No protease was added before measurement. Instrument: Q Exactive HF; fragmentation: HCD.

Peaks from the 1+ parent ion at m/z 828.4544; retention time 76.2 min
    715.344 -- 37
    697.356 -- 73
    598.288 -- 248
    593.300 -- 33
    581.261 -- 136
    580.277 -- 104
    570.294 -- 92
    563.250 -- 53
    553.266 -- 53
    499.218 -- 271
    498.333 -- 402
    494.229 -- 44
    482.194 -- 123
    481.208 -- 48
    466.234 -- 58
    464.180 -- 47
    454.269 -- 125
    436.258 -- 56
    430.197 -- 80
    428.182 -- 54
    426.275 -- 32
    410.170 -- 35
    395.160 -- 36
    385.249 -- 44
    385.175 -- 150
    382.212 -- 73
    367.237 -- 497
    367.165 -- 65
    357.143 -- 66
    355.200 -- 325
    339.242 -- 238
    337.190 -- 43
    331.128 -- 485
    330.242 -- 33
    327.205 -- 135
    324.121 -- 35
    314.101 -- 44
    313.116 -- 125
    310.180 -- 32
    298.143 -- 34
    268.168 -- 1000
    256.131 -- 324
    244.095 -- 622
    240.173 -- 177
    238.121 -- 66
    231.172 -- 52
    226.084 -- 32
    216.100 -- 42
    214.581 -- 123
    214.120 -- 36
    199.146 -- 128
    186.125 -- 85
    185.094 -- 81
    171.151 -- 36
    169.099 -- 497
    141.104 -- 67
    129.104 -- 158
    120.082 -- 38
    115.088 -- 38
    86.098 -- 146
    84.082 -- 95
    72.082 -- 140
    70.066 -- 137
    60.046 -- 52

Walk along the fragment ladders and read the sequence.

The neutral mass calculated from the precursor m/z 828.4544 and charge 1+ is 827.447 Da.

y ladder (C-terminus first), start = water + proton (19.018):
y2 231.172: +212.154 = maybe L/I + V; order not shown
y3 330.242: +99.070 = V
y5 498.333: +168.091 = maybe A + P; order not shown
Difference between MH+ and the last y ion: 330.12 = a stretch of undetermined residues

The b series goes from the N-terminus, and its starting value is a proton (1.007):
b2 244.095: +243.088 = maybe D + Q, or E + N, or G + W; order not shown
b3 331.128: +87.033 = S
b4 428.182: +97.054 = P
b5 499.218: +71.036 = A
b6 598.288: +99.070 = V
b7 697.356: +99.068 = V
Subtracting water and the last b ion from MH+: 113.09 = L/I

Sequence with mass gaps: (243.088 Da)SPAVVL. Mass does not tell L from I, so L stands for either.

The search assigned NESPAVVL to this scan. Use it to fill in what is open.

The gap of 243.088 is NE, calculated 243.086.
Peptide mass: 827.439 Da (calculated).

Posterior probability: 99%
Fragment matches:
60.046 → Imm-S
70.066 → Imm-P
72.082 → Imm-V
86.098 → Imm-L/I
216.100 → a2
231.172 → y2
238.121 → SPA-18 internal
244.095 → b2
256.131 → SPA internal
268.168 → PAV internal
330.242 → y3
331.128 → b3
355.200 → SPAV internal
367.237 → PAVV internal
385.175 → ESPA internal
410.170 → b4-18
428.182 → b4
481.208 → b5-18
482.194 → b5-17
498.333 → y5
499.218 → b5
570.294 → a6
580.277 → b6-18
581.261 → b6-17
598.288 → b6
697.356 → b7